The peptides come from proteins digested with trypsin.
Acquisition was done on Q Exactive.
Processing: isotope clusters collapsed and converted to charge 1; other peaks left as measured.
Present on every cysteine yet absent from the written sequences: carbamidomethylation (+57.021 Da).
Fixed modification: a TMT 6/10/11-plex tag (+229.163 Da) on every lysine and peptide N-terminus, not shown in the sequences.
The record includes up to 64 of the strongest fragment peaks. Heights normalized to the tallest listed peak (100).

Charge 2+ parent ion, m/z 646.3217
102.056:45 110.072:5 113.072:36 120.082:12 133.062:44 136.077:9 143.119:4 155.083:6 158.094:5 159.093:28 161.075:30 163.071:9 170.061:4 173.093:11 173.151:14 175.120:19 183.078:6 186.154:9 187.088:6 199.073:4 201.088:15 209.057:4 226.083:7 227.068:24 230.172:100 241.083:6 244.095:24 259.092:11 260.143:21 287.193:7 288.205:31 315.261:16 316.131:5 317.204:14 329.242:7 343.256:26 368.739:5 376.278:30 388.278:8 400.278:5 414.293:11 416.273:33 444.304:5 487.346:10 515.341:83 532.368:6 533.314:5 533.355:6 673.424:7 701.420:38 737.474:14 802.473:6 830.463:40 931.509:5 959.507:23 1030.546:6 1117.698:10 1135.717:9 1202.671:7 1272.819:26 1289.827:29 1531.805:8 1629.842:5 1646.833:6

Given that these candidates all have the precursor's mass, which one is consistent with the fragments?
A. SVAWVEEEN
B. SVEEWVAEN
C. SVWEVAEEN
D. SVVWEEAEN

The answer is D, SVVWEEAEN. Counting the matched b and y ions gives 4 for A, 5 for B, 5 for C and 8 for D.

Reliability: 99%
Peak annotations: 102.056 [E immonium], 133.062 [y1], 159.093 [W immonium], 230.172 [cleaved tag], 244.095 [y2-H2O], 317.204 [b1], 388.278 [a2], 416.273 [b2], 487.346 [a3], 515.341 [b3], 673.424 [a4], 701.420 [b4], 802.473 [a5], 830.463 [b5], 931.509 [a6], 959.507 [b6], 1030.546 [b7]